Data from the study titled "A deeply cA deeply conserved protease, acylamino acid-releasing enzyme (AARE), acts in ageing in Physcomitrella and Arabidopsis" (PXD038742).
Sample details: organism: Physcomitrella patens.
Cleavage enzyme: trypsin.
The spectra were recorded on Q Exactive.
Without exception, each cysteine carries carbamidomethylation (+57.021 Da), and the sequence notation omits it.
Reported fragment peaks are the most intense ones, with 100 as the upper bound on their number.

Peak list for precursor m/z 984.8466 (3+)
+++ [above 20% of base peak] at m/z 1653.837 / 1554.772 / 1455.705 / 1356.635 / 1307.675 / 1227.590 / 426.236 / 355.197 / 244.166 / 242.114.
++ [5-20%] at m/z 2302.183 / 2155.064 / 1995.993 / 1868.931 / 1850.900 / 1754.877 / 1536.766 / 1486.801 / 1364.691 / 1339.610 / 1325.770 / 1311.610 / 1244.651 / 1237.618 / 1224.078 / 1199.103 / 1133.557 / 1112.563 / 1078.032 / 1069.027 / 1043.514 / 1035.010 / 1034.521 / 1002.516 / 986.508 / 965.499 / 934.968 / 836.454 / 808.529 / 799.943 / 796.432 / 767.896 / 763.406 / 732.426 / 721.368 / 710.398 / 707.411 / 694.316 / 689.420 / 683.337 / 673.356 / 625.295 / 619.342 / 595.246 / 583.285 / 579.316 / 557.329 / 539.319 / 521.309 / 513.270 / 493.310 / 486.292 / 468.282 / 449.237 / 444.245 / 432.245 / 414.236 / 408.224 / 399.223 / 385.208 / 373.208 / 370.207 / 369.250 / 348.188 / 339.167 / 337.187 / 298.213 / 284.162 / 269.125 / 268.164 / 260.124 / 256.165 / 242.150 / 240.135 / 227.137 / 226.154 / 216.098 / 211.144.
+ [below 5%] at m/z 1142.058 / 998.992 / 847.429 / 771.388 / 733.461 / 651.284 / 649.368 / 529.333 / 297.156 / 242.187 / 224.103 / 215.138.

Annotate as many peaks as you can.
mz,ion
244.166,y_2 +PK
432.245,y_4 +ST
579.316,y_5 +F
707.411,y_6 +K
836.454,y_7 +E
965.499,y_8 +E
1112.563,y_9 +F
1227.590,y_10 +D
1356.635,y_11 +E
1455.705,y_12 +V
1554.772,y_13 +V
1653.837,y_14 +V
1754.877,y_15 +T
1868.931,y_16 +N
934.968,y_16++
998.992,y_18++ +GA
1034.521,y_19++ +A
2155.064,y_20 +S
1078.032,y_20++
1142.058,y_21++ +Q
298.213,b_3 +LAI
486.292,b_5 +ST
557.329,b_6 +A
226.154,y_2-H2O
227.137,y_2-NH3
414.236,y_4-H2O
1339.610,y_11-NH3
1536.766,y_13-H2O
1850.900,y_16-H2O
1069.027,y_20-H2O++
1133.557,y_21-NH3++
468.282,b_5-H2O
539.319,b_6-H2O
529.333,a_6
216.098,internal QS
242.114,internal STA-H2O
242.150,internal LQ
260.124,internal STA
373.208,internal AIST

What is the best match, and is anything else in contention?
LAISTALQSAGANTVVVEDFEEKFSTPK, 99%